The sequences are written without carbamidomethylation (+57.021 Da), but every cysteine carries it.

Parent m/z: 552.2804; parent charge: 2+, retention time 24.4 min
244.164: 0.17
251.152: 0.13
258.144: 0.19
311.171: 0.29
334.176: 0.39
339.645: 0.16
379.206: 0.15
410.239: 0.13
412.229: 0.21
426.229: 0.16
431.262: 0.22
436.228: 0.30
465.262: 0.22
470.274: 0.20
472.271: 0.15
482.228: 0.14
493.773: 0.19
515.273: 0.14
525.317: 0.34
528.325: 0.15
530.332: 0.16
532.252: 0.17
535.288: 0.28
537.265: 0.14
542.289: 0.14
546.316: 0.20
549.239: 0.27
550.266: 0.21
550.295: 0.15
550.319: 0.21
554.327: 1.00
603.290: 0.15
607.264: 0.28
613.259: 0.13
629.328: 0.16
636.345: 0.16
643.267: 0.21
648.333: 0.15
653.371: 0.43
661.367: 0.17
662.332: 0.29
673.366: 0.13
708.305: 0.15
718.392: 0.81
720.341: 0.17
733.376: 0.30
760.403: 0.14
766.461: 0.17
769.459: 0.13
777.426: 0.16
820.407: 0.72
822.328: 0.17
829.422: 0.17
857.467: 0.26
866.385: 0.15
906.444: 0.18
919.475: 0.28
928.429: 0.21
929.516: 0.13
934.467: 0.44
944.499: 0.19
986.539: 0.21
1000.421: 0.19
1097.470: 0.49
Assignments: 662.33 [y6] | 733.38 [y7] | 820.41 [y8] | 919.48 [y9]
Call: SPVSAAEIDSK
Estimated confidence: probable, 90%
Precursor error: -4.0 ppm
Bonds covered: 4 of 10
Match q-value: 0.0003
Precursor neutral mass: 1102.546 Da
Residues the ladder does not order: S1-P2, A6-K11

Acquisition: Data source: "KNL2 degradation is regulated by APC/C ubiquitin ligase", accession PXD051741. Organism: Arabidopsis thaliana. Recorded for this sample: extract: IgG bead affinity purification, in-gel tryptic digest. Digested with trypsin. The measurements were made on maXis.